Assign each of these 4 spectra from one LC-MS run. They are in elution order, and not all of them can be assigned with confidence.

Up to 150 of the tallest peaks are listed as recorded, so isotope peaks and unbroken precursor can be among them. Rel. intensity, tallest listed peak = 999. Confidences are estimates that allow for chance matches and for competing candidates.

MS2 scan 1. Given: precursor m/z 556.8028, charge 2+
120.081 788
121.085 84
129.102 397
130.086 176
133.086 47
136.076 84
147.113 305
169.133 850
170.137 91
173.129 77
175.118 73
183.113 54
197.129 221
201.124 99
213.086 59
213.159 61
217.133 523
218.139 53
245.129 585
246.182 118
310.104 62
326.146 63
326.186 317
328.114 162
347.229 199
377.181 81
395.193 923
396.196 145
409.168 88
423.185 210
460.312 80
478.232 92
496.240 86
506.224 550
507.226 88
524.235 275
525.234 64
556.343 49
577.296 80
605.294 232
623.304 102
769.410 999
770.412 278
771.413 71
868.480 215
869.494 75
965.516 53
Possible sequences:
- FPVPD[Dehydrated]DITVK (45%)
- FPVPDD[Dehydrated]ITVK (45%)
Precursor neutral mass: 1111.591 Da
Fragment ions (best match):
  120.081 imm F
  121.085 imm F M+1
  129.102 y1-H2O
  130.086 y1-NH3
  147.113 y1
  169.133 internal PV-CO
  170.137 internal PV-CO M+1
  173.129 internal TV-CO
  183.113 internal TV-H2O
  197.129 internal PV
  201.124 internal TV
  217.133 a2
  218.139 a2 M+1
  245.129 b2
  246.182 y2
  310.104 internal PD[Dehydrated]D
  326.186 b3-H2O
  347.229 y3
  423.185 internal PD[Dehydrated]DI
  460.312 y4
  506.224 internal PVPD[Dehydrated]D
  507.226 internal PVPD[Dehydrated]D M+1
  524.235 internal PD[Dehydrated]DIT
  525.234 internal PD[Dehydrated]DIT M+1
  623.304 internal PD[Dehydrated]DITV
  769.410 y7
  770.412 y7 M+1
  771.413 y7 M+2
  868.480 y8

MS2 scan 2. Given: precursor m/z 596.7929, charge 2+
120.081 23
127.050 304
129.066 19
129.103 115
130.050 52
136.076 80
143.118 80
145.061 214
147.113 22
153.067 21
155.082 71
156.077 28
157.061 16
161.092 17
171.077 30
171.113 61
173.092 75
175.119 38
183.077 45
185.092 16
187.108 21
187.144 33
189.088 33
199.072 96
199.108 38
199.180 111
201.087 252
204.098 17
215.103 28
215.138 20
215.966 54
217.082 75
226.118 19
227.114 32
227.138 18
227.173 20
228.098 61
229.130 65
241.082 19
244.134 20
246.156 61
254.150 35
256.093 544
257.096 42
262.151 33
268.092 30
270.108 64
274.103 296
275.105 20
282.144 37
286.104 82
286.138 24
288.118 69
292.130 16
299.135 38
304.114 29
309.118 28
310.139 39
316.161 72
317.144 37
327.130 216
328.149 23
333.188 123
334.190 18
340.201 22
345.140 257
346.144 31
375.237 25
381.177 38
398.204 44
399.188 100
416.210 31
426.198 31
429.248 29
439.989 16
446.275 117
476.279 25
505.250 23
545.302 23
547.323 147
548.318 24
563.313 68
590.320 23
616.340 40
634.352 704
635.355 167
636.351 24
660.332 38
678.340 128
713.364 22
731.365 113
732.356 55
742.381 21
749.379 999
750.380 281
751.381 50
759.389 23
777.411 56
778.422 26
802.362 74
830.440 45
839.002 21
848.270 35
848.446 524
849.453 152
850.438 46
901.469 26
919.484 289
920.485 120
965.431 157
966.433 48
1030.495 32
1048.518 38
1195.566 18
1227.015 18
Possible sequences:
- GSEAVDSTLSRA (99%)
Precursor neutral mass: 1191.571 Da; Specificity: one end was not made by the enzyme
Fragment ions:
  127.050 b2-H2O
  143.118 internal AV-CO
  145.061 b2
  161.092 internal ST-CO
  171.077 internal ST-H2O
  171.113 internal AV
  173.092 internal EA-CO
  183.077 internal EA-H2O
  187.108 internal VD-CO
  187.144 internal TL-CO
  189.088 internal ST
  199.072 internal SE-H2O
  201.087 internal EA
  215.103 internal VD
  215.138 internal TL
  217.082 internal SE
  229.130 y2-NH3
  246.156 y2
  256.093 b3-H2O
  257.096 b3-H2O M+1
  270.108 internal SEA-H2O
  274.103 b3
  275.105 b3 M+1
  286.104 internal DST-H2O
  286.138 internal AVD
  288.118 internal SEA
  304.114 internal DST
  316.161 y3-NH3
  317.144 a4
  327.130 b4-H2O
  333.188 y3
  334.190 y3 M+1
  345.140 b4
  346.144 b4 M+1
  416.210 y8-NH3(2+)
  426.198 b5-H2O
  429.248 y4-NH3
  446.275 y4
  547.323 y5
  616.340 y6-H2O
  634.352 y6
  635.355 y6 M+1
  731.365 y7-H2O
  732.356 y7-NH3
  749.379 y7
  750.380 y7 M+1
  751.381 y7 M+2
  830.440 y8-H2O
  848.446 y8
  849.453 y8 M+1
  901.469 y9-H2O
  919.484 y9
  920.485 y9 M+1
  1048.518 y10

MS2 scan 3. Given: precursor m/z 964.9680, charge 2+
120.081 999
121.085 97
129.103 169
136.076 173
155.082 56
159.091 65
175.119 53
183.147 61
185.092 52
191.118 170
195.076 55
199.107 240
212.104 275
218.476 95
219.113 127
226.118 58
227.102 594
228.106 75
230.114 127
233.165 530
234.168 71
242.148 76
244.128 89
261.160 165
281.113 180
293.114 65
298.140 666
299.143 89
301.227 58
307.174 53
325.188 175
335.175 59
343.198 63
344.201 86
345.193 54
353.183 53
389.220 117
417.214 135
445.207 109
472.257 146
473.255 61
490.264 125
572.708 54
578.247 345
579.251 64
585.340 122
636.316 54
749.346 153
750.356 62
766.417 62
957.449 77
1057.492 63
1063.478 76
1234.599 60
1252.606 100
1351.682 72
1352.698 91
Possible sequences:
- FIQTLYEDKNVPEAFD (90%)
Precursor neutral mass: 1927.921 Da; Specificity: one end was not made by the enzyme
Fragment ions:
  120.081 imm F
  121.085 imm F M+1
  136.076 imm Y
  191.118 internal AF-CO
  199.107 internal PE-CO
  212.104 internal QT-H2O
  219.113 internal AF
  227.102 internal PE
  228.106 internal PE M+1
  230.114 internal QT
  233.165 a2
  234.168 a2 M+1
  242.148 internal IQ
  244.128 internal DK
  261.160 b2
  281.113 y2
  293.114 internal YE
  298.140 internal PEA
  299.143 internal PEA M+1
  325.188 internal IQT-H2O
  343.198 internal IQT
  389.220 b3
  445.207 internal PEAF
  472.257 b4-H2O
  490.264 b4
  578.247 y5
  579.251 y5 M+1
  585.340 b5-H2O
  766.417 b6
  1234.599 b10-H2O
  1252.606 b10
  1351.682 b11
  1352.698 b11 M+1

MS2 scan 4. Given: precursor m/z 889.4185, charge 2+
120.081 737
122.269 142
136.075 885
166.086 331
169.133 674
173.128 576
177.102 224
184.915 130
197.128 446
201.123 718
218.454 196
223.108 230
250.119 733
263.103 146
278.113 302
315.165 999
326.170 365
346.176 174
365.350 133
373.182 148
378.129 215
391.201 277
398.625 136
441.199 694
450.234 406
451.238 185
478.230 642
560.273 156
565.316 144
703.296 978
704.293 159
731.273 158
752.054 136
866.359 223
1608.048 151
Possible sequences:
- SLNYIPVEDFDYVGF (80%)
Precursor neutral mass: 1776.822 Da
Fragment ions:
  120.081 imm F
  136.075 imm Y
  166.086 y1
  169.133 internal PV-CO
  173.128 a2
  197.128 internal PV
  201.123 b2
  223.108 y2
  250.119 internal NY-CO
  263.103 internal DF
  278.113 internal NY
  315.165 b3
  326.170 internal PVE
  378.129 internal DFD
  391.201 internal LNY
  441.199 internal PVED
  450.234 a4
  451.238 a4 M+1
  478.230 b4
  703.296 internal PVEDFD
  704.293 internal PVEDFD M+1

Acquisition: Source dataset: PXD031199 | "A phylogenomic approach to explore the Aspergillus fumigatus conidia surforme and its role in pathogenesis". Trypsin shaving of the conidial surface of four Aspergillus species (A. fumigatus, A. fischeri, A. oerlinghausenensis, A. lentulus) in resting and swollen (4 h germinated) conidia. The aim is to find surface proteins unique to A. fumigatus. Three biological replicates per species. Conditions of this sample: material: conidial surface peptides (trypsin shaving); medium: potato dextrose agar. Peptides were generated by digestion with trypsin. Acquired on Q Exactive HF.